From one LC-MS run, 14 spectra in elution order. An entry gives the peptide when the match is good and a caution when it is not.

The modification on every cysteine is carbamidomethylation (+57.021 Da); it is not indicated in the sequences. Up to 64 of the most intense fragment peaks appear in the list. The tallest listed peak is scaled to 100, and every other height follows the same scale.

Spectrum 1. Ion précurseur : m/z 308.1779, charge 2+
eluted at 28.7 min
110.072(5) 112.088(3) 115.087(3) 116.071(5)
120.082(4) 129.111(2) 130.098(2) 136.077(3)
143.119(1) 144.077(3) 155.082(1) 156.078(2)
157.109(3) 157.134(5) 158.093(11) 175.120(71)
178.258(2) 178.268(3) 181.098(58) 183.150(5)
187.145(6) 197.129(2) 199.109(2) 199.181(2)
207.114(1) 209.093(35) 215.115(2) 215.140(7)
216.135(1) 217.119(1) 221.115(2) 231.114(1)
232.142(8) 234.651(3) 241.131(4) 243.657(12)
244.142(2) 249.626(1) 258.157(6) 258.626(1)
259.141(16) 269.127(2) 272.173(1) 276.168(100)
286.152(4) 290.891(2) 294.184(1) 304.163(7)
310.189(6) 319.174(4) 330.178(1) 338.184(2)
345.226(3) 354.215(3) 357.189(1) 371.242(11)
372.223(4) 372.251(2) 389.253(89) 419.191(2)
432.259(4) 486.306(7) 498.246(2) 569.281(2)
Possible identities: none found
Precursor neutral mass: 614.341 Da

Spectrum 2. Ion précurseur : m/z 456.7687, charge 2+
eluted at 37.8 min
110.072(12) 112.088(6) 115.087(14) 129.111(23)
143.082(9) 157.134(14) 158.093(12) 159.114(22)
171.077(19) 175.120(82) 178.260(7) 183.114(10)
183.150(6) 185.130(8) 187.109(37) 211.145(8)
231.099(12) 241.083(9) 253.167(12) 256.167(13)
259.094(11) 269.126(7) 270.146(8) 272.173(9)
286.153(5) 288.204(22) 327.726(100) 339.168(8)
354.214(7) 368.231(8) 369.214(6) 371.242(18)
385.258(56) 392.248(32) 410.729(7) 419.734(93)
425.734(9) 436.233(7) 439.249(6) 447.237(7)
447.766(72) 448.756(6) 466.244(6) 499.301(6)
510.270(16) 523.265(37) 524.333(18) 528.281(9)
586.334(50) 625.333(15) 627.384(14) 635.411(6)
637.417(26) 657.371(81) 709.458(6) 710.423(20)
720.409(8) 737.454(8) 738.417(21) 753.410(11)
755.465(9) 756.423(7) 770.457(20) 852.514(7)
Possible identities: {"AAIASQPVR": "95%"}
Modifications: none; Monoisotopic mass: 911.5189 Da; Bonds covered: 6 of 8; Precursor neutral mass: 911.523 Da
Fragment ions:
y1 +R 175.120
y3 +PV 371.242
y4 +Q 499.301
y5 +S 586.334
y6 +A 657.371
y7 +I 770.457
b2 +AA 143.082
b3 +I 256.167
b8 738.417
y1-NH3 158.093
y3-NH3 354.214
b8-H2O 720.409
a2 115.087
a8 710.423
precursor-H2O(2+) 447.766
R-NH3 immonium 112.088

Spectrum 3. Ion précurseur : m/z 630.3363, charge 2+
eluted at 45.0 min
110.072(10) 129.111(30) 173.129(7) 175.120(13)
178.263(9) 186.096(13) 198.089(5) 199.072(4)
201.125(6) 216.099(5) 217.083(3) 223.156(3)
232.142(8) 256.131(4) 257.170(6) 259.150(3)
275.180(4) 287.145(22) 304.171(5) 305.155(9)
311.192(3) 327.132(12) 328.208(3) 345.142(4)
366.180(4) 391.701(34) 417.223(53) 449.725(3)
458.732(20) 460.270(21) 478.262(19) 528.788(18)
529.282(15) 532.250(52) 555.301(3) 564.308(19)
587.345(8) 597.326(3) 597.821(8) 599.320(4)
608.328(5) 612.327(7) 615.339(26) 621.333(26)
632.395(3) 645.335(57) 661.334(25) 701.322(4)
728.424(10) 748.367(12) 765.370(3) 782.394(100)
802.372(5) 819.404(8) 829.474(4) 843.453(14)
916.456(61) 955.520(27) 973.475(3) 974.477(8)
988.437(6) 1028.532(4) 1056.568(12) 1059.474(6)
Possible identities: no peptide assigned
Precursor neutral mass: 1258.658 Da

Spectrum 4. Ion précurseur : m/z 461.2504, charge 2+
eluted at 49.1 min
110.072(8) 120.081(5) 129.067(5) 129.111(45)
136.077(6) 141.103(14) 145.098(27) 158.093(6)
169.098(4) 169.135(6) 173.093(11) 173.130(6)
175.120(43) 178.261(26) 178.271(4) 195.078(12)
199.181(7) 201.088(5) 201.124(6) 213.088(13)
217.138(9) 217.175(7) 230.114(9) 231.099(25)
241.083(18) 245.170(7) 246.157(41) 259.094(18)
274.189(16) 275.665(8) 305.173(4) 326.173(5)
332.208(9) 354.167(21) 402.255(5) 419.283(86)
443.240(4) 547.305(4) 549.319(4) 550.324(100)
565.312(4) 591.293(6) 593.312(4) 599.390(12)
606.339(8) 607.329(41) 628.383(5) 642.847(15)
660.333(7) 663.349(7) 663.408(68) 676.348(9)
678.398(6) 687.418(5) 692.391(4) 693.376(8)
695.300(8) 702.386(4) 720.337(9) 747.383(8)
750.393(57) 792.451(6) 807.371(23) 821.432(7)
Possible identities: {"EVYRGAAR": "55%"}
Precursor neutral mass: 920.486 Da
Fragment ions:
y1 +R 175.120
y2 +A 246.157
y7 792.451
b6 676.348
b7 +A 747.383
y1-NH3 158.093
a2 201.124
Y immonium 136.077

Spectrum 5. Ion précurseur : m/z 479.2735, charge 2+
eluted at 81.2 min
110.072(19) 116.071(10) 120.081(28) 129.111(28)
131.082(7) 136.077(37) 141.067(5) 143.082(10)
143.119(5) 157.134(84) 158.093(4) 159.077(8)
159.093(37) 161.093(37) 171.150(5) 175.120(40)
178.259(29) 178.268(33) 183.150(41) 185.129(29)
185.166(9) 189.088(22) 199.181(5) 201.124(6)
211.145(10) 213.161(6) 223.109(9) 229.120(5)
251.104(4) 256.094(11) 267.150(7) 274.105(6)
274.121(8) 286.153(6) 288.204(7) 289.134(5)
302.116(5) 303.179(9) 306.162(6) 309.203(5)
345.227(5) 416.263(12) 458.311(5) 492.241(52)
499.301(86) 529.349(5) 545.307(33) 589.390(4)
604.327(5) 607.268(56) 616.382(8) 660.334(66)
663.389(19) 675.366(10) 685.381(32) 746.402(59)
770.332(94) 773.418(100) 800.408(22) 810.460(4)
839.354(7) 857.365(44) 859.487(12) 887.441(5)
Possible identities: {"AIIDEIQR": "95%"}
Modifications: none; Monoisotopic mass: 956.5291 Da; Bonds covered: 6 of 7; Precursor neutral mass: 956.532 Da
Fragment ions:
y1 +R 175.120
y2 +Q 303.179
y3 +I 416.263
y4 +E 545.307
y5 +D 660.334
y6 +I 773.418
b2 +AI 185.129
y1-NH3 158.093
y2-NH3 286.153
a2 157.134
Apparently also in the isolation window: TSYDWMR (2+, m/z 479.71): b2 189.088, y2 306.162, y3 492.241, y4 607.268, y5 770.332, y6 857.365

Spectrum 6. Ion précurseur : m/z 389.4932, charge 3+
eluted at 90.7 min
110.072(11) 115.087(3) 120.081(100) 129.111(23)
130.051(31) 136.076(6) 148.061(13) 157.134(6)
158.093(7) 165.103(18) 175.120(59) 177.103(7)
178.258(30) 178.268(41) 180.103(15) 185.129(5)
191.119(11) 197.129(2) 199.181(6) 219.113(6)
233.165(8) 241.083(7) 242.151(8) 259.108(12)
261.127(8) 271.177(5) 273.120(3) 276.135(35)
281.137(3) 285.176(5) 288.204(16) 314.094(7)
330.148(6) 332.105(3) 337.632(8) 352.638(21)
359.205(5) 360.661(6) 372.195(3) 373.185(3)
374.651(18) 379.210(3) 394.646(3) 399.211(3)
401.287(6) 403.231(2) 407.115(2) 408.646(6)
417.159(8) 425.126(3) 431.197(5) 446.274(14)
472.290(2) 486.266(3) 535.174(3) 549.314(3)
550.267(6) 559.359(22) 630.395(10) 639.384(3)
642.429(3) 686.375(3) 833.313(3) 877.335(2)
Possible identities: unidentified
Precursor neutral mass: 1165.458 Da

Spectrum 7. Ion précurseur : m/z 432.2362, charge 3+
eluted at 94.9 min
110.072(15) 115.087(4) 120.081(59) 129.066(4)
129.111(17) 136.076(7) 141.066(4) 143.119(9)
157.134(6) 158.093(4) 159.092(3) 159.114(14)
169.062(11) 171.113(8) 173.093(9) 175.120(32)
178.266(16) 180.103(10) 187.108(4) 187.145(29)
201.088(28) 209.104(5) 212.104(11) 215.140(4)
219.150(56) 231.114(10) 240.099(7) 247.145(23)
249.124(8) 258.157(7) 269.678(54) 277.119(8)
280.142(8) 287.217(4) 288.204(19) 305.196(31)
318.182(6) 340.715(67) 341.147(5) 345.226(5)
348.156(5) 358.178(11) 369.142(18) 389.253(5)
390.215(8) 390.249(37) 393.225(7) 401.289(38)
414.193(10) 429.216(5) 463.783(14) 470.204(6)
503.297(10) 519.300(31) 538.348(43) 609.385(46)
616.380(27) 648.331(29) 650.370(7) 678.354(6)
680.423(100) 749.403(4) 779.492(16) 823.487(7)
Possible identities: no reliable match
Precursor neutral mass: 1293.687 Da

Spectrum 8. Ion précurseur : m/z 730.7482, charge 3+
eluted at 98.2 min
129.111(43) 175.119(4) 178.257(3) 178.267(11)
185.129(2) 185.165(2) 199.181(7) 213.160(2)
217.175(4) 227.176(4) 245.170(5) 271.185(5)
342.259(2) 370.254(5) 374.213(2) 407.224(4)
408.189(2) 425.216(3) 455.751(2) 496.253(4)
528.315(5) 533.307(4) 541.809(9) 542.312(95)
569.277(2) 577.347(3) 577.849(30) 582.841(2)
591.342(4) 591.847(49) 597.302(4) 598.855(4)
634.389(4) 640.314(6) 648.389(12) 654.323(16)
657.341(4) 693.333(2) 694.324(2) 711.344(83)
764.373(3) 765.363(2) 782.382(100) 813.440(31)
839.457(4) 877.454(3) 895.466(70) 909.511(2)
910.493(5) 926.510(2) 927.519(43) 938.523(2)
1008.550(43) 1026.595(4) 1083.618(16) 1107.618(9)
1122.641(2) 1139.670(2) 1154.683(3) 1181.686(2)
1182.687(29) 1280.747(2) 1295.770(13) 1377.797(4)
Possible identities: unidentified
Precursor neutral mass: 2189.223 Da

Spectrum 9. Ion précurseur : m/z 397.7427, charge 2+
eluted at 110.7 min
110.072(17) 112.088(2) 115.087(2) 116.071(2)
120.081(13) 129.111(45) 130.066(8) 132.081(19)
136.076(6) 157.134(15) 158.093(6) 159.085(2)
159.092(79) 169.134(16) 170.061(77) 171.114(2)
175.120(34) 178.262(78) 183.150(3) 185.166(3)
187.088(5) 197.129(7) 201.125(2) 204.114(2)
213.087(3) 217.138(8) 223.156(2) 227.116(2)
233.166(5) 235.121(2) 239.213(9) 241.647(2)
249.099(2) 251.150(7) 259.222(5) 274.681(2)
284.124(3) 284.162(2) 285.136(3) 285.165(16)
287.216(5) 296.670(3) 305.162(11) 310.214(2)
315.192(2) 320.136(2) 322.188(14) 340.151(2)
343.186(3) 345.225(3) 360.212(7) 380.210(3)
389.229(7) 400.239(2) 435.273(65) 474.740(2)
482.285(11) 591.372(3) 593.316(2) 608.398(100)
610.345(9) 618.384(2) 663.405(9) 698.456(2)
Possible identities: unidentified
Precursor neutral mass: 793.471 Da

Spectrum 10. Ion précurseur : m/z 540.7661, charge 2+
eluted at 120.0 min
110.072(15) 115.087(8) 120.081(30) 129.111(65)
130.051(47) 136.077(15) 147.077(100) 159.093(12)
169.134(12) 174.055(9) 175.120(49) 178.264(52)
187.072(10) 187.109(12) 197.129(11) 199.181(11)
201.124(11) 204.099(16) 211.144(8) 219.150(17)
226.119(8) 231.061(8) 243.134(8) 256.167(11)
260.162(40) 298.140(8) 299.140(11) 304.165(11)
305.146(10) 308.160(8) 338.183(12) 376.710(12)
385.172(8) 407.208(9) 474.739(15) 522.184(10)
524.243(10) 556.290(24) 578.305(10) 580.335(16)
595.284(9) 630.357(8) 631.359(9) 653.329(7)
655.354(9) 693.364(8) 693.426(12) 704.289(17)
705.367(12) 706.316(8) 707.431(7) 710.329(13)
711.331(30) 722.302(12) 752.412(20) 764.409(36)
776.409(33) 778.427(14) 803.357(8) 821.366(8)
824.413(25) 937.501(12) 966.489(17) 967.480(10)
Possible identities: {"VFGDSDTVLQ": "75%"}
Precursor neutral mass: 1079.518 Da
Fragment ions:
y1 +Q 147.077
y2 +L 260.162
b3 +VFG 304.165
b7 722.302
b8 +V 821.366
y1-NH3 130.051
y2-NH3 243.134
b7-H2O 704.289
b8-H2O 803.357
a2 219.150
F immonium 120.081

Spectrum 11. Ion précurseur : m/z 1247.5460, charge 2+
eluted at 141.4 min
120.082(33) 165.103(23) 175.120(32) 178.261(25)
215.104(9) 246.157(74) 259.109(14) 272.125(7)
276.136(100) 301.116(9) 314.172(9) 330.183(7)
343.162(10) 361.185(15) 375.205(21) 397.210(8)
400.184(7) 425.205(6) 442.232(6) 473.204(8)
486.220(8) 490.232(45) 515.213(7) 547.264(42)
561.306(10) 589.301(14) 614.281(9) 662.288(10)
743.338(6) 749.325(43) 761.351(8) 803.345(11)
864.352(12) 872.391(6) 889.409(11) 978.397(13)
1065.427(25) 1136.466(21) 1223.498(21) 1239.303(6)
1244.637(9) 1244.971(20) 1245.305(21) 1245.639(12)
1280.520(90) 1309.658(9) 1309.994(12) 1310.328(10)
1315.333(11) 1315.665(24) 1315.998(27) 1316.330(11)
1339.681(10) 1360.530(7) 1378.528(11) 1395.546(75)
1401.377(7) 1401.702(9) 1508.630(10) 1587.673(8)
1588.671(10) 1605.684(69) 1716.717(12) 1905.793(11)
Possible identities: no reliable match
Precursor neutral mass: 2493.077 Da

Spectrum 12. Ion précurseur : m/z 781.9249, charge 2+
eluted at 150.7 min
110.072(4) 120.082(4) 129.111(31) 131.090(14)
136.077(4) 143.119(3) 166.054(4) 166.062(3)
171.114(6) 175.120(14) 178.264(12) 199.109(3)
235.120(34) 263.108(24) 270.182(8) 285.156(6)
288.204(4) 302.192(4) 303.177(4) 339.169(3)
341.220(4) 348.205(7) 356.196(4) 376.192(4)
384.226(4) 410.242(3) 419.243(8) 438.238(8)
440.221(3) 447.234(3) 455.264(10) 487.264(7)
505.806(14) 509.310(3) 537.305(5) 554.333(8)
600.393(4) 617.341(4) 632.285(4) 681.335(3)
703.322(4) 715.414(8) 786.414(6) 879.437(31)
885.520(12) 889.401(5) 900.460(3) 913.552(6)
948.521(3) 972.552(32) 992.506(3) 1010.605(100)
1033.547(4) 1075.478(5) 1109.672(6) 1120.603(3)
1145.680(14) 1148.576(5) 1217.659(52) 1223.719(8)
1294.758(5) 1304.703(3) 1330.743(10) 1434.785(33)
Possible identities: no confident match
Precursor neutral mass: 1561.835 Da
A peptide near this m/z would explain some peaks: AVVANVPPLAGLSLSR (2+, m/z 782.47): b2 171.114, y1 175.120, b3 270.182, b4 341.220, b5 455.264, b6 554.333, y9 913.552, y10 1010.605, y11 1109.672

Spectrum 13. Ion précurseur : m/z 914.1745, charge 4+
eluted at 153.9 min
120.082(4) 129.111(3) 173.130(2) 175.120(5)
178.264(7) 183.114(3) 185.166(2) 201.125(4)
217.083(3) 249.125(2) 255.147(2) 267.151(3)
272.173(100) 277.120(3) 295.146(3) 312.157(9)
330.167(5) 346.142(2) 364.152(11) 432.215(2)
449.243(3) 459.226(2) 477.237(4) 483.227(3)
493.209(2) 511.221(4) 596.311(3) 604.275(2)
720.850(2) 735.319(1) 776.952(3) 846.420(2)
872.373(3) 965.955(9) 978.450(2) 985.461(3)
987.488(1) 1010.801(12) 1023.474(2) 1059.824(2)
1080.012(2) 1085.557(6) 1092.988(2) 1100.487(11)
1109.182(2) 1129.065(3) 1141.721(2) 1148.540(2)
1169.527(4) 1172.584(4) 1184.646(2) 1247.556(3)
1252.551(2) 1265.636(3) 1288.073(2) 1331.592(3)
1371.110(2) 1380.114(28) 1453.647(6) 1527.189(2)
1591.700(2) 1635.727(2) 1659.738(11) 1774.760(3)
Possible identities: {"ISEFFPSAGYQMHLDPTYEPERPDTWATDPR": "90%"}
Modifications: none; Monoisotopic mass: 3652.6569 Da; Bonds covered: 13 of 30; Precursor neutral mass: 3652.669 Da
Fragment ions:
y1 +R 175.120
y2 +P 272.173
y7 846.420
y12(2+) 720.850
y16(2+) 965.955
y17(2+) +D 1023.474
y18(2+) +L 1080.012
y19(2+) +H 1148.540
y25(3+) 978.450
y26(3+) +P 1010.801
y27(3+) +F 1059.824
b2 +IS 201.125
b3 +E 330.167
b4 +F 477.237
y2-NH3 255.147
b2-H2O 183.114
b3-H2O 312.157
b4-H2O 459.226
a2 173.130
a4 449.243
int SE 217.083
int EF-CO 249.125
int FF-CO 267.151
int EF 277.120
int FF 295.146
int SEF-H2O 346.142
int SEF 364.152
int SEFF 511.221
int PSAGYQ 604.275
F immonium 120.082

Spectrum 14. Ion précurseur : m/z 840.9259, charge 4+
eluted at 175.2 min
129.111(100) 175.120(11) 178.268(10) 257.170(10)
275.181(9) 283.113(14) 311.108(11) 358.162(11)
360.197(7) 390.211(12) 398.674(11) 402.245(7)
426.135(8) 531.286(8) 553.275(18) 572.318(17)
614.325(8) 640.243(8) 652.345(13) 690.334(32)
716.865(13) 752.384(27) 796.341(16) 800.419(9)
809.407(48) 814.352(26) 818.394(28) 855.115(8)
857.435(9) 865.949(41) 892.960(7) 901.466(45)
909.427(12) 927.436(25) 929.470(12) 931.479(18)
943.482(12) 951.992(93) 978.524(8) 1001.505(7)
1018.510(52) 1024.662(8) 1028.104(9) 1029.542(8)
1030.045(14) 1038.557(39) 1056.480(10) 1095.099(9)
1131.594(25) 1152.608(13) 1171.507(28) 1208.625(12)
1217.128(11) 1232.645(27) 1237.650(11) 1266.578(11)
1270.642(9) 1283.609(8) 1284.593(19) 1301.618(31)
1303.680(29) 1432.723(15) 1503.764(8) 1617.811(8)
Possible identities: unassigned
Precursor neutral mass: 3359.674 Da

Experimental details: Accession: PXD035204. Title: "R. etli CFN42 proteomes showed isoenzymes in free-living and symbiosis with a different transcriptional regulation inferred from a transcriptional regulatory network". The sample under study is from Rhizobium etli CFN 42. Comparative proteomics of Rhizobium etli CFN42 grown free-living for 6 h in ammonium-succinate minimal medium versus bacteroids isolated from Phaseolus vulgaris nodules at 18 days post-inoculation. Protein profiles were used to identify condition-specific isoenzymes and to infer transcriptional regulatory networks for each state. Protein digestion was performed with trypsin. Note that the data were acquired on LTQ with HCD fragmentation.